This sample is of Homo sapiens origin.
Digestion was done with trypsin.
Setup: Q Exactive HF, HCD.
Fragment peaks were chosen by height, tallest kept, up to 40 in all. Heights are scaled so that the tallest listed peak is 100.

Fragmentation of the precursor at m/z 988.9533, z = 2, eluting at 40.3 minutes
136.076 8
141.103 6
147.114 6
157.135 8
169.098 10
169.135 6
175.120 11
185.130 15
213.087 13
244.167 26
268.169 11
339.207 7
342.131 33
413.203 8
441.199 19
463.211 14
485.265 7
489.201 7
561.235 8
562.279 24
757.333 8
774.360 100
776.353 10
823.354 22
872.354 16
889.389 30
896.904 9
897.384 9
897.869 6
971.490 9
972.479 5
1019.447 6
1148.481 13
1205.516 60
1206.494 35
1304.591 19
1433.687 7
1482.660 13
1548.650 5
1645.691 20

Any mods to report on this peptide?
Yes, record carbamidomethylation on C9 and carbamidomethylation on C15.

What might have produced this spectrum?
ALFPDEVGC[+57.0215]VDPDVC[+57.0215]QR (confidence 99%)

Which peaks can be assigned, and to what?
774.360 [y6]; 1205.516 [y10]; 342.131 [int PDE]; 889.389 [y7]; 562.279 [y4]; 823.354 [y14++]; 1645.691 [y14]; 441.199 [int PDEV]; 1304.591 [y11]; 872.354 [y7-NH3]; 185.130 [b2]; 463.211 [y3]; 1148.481 [y9]; 213.087 [int PD]; 175.120 [y1]; 157.135 [a2]; 757.333 [y6-NH3]; 489.201 [int FPDE]; 1548.650 [y13]

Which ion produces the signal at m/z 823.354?
Ion y14++ is the peak at m/z 823.354: the last 14 residues (PDEVGCVDPDVCQR), charge 2+.

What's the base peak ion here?
m/z: 774.360 | Ion: y6 | Description: the last 6 residues (PDVCQR), charge 1+

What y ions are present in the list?
y1, y3, y4, y6, y7, y9, y10, y11, y13 and y14.